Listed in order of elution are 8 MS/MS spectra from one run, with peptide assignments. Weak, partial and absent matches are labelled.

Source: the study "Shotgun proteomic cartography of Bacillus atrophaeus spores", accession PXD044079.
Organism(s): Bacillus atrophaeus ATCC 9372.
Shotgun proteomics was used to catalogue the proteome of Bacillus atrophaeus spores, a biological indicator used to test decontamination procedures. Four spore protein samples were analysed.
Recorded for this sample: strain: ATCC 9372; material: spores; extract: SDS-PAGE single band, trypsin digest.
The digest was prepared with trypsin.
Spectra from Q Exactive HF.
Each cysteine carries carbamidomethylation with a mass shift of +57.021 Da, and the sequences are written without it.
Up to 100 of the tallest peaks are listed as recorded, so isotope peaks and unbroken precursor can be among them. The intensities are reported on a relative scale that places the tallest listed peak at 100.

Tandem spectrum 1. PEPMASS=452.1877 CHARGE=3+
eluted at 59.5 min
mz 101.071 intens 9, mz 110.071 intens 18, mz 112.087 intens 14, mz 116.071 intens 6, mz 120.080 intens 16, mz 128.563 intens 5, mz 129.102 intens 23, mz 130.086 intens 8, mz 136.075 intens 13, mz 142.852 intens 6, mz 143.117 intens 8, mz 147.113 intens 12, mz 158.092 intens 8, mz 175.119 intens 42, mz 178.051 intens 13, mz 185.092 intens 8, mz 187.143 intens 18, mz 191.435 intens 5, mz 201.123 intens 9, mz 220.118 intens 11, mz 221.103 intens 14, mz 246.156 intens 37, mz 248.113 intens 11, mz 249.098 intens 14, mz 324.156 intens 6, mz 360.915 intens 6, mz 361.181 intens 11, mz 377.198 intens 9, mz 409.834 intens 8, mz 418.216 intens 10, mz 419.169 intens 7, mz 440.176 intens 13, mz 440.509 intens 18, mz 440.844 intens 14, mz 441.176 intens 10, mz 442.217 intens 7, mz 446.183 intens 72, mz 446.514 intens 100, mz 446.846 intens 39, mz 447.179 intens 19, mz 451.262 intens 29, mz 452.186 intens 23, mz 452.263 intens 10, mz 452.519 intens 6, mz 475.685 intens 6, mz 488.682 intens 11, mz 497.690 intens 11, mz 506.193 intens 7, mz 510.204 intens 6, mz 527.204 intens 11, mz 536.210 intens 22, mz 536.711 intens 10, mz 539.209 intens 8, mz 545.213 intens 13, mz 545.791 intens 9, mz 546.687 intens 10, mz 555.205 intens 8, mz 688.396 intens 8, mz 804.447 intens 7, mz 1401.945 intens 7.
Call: QHEVWFEDAR plus a calcium ion in place of two protons (+37.947 Da), site not determined (prob. 40%)
Marked peaks: 101.071 is a1, 110.071 is imm H, 112.087 is imm R-NH3, 120.080 is imm F, 158.092 is y1-NH3, 175.119 is y1, 246.156 is y2, 248.113 is b2-H2O, 249.098 is b2-NH3, 361.181 is y3, 446.183 is precursor-H2O^3, 446.514 is precursor-NH3^3, 446.846 is precursor-NH3^3 13C, 447.179 is precursor-NH3^3 13C2, 452.186 is precursor^3, 452.519 is precursor^3 13C, 488.682 is b7-H2O^2, 497.690 is b7^2, 536.210 is y8-H2O^2, 536.711 is y8-H2O^2 13C, 545.213 is y8^2, 546.687 is b8-NH3^2, 555.205 is b8^2

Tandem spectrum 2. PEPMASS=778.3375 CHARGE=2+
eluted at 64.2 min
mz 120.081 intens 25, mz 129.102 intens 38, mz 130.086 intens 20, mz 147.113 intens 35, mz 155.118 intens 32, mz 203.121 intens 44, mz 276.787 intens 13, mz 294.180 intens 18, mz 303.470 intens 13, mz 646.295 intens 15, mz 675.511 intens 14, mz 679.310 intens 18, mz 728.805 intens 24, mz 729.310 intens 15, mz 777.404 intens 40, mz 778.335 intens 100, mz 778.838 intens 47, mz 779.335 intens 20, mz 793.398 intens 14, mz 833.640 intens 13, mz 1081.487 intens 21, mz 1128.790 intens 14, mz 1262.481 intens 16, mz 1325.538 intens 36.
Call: VMDENSAQTYTFK with a sodium ion in place of a proton (+21.982 Da); the site is not settled (prob. 40%)
Marked peaks: 120.081 is imm F, 129.102 is y1-H2O, 130.086 is y1-NH3, 147.113 is y1, 203.121 is a2, 294.180 is y2, 728.805 is y12^2, 729.310 is y12^2 13C, 778.335 is precursor^2, 778.838 is precursor^2 13C, 779.335 is precursor^2 13C2, 1262.481 is b11, 1325.538 is y11

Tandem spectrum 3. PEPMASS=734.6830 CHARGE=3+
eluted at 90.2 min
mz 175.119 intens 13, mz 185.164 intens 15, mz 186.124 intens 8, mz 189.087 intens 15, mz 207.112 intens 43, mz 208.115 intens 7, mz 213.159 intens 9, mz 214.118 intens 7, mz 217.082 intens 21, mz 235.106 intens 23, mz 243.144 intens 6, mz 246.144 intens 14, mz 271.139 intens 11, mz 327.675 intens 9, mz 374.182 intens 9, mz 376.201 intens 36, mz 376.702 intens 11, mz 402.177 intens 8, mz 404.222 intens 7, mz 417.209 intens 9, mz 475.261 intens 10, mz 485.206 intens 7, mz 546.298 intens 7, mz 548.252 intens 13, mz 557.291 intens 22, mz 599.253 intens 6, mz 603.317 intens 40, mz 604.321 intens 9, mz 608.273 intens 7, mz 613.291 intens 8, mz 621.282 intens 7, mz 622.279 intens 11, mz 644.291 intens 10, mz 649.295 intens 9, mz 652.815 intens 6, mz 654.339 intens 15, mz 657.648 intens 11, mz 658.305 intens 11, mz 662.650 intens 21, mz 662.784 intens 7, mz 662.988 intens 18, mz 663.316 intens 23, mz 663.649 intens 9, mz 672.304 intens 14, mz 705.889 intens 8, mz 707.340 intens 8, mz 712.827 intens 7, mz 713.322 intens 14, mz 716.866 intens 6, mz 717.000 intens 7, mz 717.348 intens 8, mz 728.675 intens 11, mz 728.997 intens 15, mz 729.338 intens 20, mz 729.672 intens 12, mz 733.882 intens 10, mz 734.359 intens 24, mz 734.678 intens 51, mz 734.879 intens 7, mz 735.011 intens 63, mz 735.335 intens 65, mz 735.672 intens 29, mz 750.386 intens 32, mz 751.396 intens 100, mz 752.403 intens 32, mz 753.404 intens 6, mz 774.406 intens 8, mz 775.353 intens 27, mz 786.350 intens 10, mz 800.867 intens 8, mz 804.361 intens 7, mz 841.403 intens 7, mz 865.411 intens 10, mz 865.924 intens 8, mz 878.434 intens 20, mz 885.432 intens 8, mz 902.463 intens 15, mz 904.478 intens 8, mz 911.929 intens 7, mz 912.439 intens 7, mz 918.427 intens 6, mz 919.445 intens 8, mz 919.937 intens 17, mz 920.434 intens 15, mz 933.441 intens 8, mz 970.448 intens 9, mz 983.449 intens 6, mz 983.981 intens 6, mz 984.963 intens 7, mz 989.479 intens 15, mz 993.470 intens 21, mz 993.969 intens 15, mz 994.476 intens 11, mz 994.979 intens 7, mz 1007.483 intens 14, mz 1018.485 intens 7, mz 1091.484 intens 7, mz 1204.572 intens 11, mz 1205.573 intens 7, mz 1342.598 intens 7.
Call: SEFGSFDKFKEQFGAAATGR with a sodium ion in place of a proton (+21.982 Da) (unlocalised) (prob. 90%)
Protein match: Superoxide dismutase (BATR1942_10825, A0ABM5LYY9)
Organism: Bacillus atrophaeus
Marked peaks: 175.119 is y1, 189.087 is a2, 214.118 is AAA internal, 217.082 is b2, 271.139 is GAAA internal, 404.222 is y4, 475.261 is y5, 546.298 is y6, 603.317 is y7, 604.321 is y7 13C, 662.650 is y18^3, 662.784 is b11^2, 662.988 is y18^3 13C, 663.316 is y18^3 13C2, 663.649 is y18^3 13C3, 705.889 is y13^2, 728.675 is precursor-H2O^3, 728.997 is precursor-NH3^3, 729.338 is precursor-NH3^3 13C, 729.672 is precursor-NH3^3 13C2, 734.678 is precursor^3, 735.011 is precursor^3 13C, 750.386 is y8, 878.434 is y9, 919.937 is y17^2, 920.434 is y17^2 13C, 984.963 is y18-NH3^2, 989.479 is y10-H2O, 993.470 is y18^2, 993.969 is y18^2 13C, 994.476 is y18^2 13C2, 994.979 is y18^2 13C3, 1007.483 is y10

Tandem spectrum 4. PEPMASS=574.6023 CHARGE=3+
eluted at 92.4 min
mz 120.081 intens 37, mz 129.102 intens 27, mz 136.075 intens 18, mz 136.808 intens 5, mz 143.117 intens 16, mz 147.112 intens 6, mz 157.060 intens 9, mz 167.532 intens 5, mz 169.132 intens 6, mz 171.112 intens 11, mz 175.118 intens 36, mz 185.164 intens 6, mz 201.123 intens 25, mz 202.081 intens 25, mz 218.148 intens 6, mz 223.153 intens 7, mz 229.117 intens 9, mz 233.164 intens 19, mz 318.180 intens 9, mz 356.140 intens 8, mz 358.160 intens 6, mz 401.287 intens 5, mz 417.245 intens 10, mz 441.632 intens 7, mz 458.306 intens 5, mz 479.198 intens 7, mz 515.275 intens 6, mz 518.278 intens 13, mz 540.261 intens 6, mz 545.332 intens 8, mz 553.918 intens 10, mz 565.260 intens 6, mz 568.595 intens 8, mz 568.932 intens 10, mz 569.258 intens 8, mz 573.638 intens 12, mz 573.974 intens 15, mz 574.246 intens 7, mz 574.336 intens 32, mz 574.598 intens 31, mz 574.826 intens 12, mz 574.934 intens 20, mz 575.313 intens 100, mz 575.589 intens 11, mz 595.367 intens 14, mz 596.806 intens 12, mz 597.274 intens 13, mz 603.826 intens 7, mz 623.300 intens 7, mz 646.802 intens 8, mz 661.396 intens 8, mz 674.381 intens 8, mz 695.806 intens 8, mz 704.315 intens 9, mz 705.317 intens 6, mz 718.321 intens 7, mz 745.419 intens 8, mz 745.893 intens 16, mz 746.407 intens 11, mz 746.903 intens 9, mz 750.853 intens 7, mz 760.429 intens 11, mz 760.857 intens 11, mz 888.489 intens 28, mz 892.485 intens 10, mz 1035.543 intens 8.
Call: SNLDVSFNPDGIHIR with a calcium ion in place of two protons (+37.947 Da) (unlocalised) (prob. 40%)
Marked peaks: 120.081 is imm F, 175.118 is y1, 202.081 is b2, 568.595 is precursor-H2O^3, 568.932 is precursor-H2O^3 13C, 574.598 is precursor^3, 574.934 is precursor^3 13C, 595.367 is y5, 597.274 is y10^2, 646.802 is y11^2, 695.806 is y12-NH3^2, 704.315 is y12^2, 760.857 is y13^2

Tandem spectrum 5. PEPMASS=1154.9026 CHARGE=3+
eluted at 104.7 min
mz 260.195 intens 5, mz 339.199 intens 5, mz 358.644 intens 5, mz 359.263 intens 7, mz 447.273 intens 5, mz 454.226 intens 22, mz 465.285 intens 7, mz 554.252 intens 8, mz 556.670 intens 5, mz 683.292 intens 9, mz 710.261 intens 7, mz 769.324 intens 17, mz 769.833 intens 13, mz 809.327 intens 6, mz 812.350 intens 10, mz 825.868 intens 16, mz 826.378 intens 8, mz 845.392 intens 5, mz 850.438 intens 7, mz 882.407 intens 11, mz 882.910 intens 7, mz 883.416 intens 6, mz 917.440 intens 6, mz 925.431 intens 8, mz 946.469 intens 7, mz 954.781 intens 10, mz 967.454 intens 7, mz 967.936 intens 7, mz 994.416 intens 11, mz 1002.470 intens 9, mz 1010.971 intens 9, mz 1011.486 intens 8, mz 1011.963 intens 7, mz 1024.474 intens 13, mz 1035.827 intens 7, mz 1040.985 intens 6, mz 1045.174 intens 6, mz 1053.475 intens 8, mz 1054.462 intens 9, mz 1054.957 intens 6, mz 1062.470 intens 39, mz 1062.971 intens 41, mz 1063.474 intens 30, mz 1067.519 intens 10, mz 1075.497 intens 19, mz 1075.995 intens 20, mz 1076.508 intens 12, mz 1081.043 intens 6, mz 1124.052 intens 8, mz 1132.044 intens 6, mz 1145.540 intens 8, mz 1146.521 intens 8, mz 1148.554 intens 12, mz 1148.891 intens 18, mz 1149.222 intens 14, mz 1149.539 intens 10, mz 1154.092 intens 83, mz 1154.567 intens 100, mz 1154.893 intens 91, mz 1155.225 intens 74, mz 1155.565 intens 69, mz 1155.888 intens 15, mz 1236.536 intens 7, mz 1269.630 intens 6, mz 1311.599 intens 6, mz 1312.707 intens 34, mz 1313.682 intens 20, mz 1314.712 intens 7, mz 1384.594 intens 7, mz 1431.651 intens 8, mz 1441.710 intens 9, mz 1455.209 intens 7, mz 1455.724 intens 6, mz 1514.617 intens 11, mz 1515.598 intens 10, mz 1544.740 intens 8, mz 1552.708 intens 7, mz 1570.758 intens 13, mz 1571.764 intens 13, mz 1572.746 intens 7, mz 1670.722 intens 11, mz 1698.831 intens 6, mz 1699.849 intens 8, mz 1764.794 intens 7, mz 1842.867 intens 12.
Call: LSESHEELQMTHDLLKEEPDEELQ(deam)LELVK (prob. 85%)
Mass error: +2.9 ppm
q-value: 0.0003
Protein match: Peptide chain release factor 2 (prfB, A0ABM5M1M1)
Organism: Bacillus atrophaeus
Residues the ladder does not order: L1-E3, S4-H5, M10-D13, D20-Q24, L25-E26, L27-K29
Marked peaks: 359.263 is y3, 554.252 is b5, 683.292 is b6, 769.324 is b13^2, 812.350 is b7, 825.868 is b14^2, 850.438 is y14^2, 882.407 is b15^2, 882.910 is b15^2 13C, 883.416 is b15^2 13C2, 925.431 is b8, 946.469 is b16^2, 1002.470 is b17-NH3^2, 1010.971 is b17^2, 1045.174 is y26^3, 1053.475 is b9, 1075.497 is b18^2, 1075.995 is b18^2 13C, 1081.043 is y18-NH3^2, 1124.052 is b19^2, 1154.893 is precursor^3, 1155.225 is precursor^3 13C, 1155.565 is precursor^3 13C2, 1269.630 is y21^2, 1313.682 is y11, 1431.651 is b24^2, 1455.209 is y24^2, 1455.724 is y24^2 13C, 1552.708 is b26^2, 1699.849 is y14

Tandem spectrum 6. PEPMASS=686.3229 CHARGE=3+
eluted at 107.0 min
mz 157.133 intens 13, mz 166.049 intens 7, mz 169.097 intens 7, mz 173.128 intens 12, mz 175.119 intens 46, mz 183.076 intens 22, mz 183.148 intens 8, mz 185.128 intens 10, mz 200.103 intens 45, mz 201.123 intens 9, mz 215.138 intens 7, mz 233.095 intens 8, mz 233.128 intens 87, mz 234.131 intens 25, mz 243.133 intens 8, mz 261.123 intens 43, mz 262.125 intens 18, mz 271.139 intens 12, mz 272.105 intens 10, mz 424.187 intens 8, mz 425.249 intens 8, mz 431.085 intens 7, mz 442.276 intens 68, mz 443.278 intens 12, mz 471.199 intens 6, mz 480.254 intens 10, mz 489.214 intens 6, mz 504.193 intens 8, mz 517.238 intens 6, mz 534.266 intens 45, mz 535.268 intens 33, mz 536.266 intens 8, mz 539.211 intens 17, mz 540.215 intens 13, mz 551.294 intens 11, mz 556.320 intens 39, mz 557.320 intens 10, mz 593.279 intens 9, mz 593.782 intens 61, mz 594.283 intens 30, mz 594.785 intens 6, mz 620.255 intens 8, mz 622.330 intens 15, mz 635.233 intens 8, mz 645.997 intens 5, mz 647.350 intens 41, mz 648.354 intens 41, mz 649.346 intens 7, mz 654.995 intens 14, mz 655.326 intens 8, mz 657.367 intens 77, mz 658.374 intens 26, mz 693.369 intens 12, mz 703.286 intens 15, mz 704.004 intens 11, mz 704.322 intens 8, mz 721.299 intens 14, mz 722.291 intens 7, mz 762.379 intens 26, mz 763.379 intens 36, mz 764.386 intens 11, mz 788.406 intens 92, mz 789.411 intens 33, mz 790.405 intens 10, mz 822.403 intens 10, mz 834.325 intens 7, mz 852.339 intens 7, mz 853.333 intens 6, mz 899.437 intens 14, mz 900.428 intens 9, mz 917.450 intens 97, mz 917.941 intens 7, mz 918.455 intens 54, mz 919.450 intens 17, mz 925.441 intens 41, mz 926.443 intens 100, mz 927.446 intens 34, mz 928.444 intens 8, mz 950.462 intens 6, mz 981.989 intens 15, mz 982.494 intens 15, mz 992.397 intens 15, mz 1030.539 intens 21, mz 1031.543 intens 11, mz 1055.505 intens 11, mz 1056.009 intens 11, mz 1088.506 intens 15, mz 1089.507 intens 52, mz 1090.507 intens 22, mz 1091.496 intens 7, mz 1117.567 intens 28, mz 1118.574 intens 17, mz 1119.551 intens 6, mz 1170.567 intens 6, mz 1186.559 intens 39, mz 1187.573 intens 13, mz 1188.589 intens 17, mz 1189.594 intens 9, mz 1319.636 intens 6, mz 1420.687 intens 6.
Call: AQASMMTM(ox)ASLEMTNPAVR isolated at M+1 (prob. 90%)
Protein match: Spore coat protein (BATR1942_02180, A0ABM5LUP9)
Organism: Bacillus atrophaeus
Residues the ladder does not order: A1-Q2, S4-M5, M8-A9, P16-V18
Marked peaks: 175.119 is y1, 183.076 is b2-NH3, 200.103 is b2, 271.139 is b3, 425.249 is y4-NH3, 442.276 is y4, 443.278 is y4 13C, 471.199 is b5-H2O, 489.214 is b5, 556.320 is y5, 557.320 is y5 13C, 620.255 is b6, 657.367 is y6, 658.374 is y6 13C, 703.286 is b7-H2O, 721.299 is b7, 788.406 is y7, 789.411 is y7 13C, 899.437 is y8-H2O, 900.428 is y8-NH3, 917.450 is y8, 918.455 is y8 13C, 919.450 is y8 13C2, 1030.539 is y9, 1031.543 is y9 13C, 1117.567 is y10, 1118.574 is y10 13C

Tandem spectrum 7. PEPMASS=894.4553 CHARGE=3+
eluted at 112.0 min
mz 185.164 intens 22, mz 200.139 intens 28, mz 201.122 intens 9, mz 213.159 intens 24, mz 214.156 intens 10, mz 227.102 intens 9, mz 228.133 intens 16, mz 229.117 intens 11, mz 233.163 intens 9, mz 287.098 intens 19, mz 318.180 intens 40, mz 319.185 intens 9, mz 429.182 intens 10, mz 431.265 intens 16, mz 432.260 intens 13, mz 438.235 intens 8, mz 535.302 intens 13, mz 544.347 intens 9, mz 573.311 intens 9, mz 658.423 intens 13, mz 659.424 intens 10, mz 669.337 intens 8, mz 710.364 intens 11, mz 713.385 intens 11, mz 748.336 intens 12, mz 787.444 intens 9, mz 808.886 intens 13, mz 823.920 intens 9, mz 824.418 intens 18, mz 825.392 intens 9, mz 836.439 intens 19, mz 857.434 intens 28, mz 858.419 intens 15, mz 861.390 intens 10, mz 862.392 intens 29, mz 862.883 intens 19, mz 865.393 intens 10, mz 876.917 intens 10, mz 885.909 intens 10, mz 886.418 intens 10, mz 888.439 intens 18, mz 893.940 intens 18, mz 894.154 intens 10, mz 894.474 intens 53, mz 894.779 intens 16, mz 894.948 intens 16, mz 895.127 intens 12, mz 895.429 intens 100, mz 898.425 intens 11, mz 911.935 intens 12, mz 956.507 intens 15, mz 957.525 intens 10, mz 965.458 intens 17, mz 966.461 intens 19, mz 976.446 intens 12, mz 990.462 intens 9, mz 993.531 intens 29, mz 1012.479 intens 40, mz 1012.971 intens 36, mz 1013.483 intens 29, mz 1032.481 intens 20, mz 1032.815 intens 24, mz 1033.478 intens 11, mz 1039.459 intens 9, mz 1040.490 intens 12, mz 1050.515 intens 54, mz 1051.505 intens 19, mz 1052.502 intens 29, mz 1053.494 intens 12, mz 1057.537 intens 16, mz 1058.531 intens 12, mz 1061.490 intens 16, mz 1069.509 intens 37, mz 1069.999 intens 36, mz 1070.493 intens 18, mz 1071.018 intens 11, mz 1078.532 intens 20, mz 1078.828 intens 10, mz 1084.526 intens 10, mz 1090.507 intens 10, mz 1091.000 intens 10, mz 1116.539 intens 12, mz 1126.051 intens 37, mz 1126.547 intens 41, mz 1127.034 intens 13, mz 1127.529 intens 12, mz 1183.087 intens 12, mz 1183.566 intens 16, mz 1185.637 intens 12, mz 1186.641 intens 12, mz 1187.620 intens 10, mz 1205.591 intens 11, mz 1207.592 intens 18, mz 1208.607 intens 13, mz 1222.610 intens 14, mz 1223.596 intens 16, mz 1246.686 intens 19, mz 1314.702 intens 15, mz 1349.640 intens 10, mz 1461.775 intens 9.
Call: GLFIINPEGELQYQTVFHNNIGR and a sodium ion in place of a proton (+21.982 Da), position not fixed by the fragments (prob. 40%)
Marked peaks: 318.180 is b3, 319.185 is b3 13C, 431.265 is b4, 544.347 is b5, 573.311 is y5, 710.364 is y6, 857.434 is y7, 888.439 is y15^2, 956.507 is y8, 1012.479 is y17^2, 1057.537 is y9, 1058.531 is y9 13C, 1069.509 is y18^2, 1126.051 is y19^2, 1126.547 is y19^2 13C, 1187.620 is b11-H2O, 1205.591 is b11

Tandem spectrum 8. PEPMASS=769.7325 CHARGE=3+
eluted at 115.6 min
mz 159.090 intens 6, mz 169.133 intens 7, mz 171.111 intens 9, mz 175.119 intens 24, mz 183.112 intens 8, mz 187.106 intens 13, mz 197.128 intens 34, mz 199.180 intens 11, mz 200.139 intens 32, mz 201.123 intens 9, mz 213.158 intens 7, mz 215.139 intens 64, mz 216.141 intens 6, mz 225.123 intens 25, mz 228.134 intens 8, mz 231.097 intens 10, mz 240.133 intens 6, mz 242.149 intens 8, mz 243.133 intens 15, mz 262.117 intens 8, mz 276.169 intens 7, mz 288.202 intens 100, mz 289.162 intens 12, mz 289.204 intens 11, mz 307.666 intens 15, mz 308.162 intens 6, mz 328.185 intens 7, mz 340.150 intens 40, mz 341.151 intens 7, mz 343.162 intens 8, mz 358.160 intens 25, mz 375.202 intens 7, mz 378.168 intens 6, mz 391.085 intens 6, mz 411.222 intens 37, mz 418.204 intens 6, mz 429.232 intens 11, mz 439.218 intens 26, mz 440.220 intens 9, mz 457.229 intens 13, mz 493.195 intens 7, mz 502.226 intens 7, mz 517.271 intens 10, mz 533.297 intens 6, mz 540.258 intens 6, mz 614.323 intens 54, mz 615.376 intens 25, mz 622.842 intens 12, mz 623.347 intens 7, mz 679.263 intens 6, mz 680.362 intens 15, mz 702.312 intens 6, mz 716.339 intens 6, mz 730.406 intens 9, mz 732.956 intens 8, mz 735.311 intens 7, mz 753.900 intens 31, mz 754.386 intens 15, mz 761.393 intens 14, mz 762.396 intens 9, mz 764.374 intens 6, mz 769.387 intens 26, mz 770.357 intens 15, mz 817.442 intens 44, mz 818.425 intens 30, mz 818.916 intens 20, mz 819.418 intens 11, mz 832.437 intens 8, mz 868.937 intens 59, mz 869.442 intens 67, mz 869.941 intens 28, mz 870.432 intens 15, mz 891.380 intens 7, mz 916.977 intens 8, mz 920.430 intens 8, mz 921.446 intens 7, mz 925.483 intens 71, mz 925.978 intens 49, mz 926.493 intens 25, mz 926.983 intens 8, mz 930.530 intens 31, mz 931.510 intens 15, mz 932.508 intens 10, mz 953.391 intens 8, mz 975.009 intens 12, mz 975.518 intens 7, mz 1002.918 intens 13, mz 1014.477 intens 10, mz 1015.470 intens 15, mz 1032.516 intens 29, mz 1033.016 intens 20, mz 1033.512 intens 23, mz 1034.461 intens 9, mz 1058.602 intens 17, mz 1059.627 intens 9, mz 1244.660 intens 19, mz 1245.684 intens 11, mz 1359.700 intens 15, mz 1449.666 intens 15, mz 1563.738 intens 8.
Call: ELDVITEFDGEKISDIVDLR isolated at M+1 (prob. 99%)
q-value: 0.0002
Protein match: Membrane serine protease Do (BATR1942_18270, A0ABN3ZEK9)
Organism: Bacillus atrophaeus
Residues the ladder does not order: E1-L2, G10-E11, I16-D18
Marked peaks: 175.119 is y1, 183.112 is IS-H2O internal, 201.123 is IS internal, 213.158 is VI internal, 215.139 is a2, 216.141 is a2 13C, 225.123 is b2-H2O, 231.097 is TE internal, 243.133 is b2, 288.202 is y2, 289.204 is y2 13C, 328.185 is LDV internal, 340.150 is b3-H2O, 341.151 is b3-H2O 13C, 358.160 is b3, 378.168 is TEF internal, 429.232 is a4, 439.218 is b4-H2O, 440.220 is b4-H2O 13C, 457.229 is b4, 493.195 is TEFD internal, 614.323 is y11-NH3^2, 615.376 is y5, 622.842 is y11^2, 623.347 is y11^2 13C, 680.362 is y12^2, 730.406 is y6, 753.900 is y13^2, 817.442 is y7, 818.425 is y14^2, 868.937 is y15^2, 869.442 is y15^2 13C, 869.941 is y15^2 13C2, 916.977 is y16-NH3^2, 925.483 is y16^2, 925.978 is y16^2 13C, 930.530 is y8, 975.009 is y17^2, 975.518 is y17^2 13C, 1032.516 is y18^2, 1033.016 is y18^2 13C, 1033.512 is y18^2 13C2, 1058.602 is y9, 1244.660 is y11, 1359.700 is y12